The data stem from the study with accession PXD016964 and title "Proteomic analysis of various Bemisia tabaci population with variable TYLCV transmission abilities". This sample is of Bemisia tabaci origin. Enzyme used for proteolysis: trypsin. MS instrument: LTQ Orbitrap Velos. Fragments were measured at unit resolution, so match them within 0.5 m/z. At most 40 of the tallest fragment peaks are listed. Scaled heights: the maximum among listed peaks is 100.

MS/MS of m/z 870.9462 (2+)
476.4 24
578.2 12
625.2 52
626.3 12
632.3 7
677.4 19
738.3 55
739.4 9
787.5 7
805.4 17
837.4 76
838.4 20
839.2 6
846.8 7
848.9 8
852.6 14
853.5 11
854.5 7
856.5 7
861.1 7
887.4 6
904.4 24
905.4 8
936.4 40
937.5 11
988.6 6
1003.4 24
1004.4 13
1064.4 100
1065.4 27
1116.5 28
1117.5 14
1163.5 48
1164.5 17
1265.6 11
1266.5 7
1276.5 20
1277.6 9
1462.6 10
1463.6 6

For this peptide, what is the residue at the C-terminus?
It is arginine (R).

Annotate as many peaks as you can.
- 476.4: y4
- 578.2: b5
- 625.2: y5
- 626.3: y5 13C
- 677.4: b6
- 738.3: y6
- 739.4: y6 13C
- 787.5: b7-H2O
- 805.4: b7
- 837.4: y7
- 838.4: y7 13C
- 887.4: b8-NH3
- 904.4: b8
- 905.4: b8 13C
- 936.4: y8
- 937.5: y8 13C
- 1003.4: b9
- 1004.4: b9 13C
- 1064.4: y9
- 1065.4: y9 13C
- 1116.5: b10
- 1117.5: b10 13C
- 1163.5: y10
- 1164.5: y10 13C
- 1265.6: b11
- 1266.5: b11 13C
- 1276.5: y11
- 1277.6: y11 13C
- 1462.6: y13
- 1463.6: y13 13C

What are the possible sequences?
FMGELVQVVLC[+45.9877]SLTR (99%)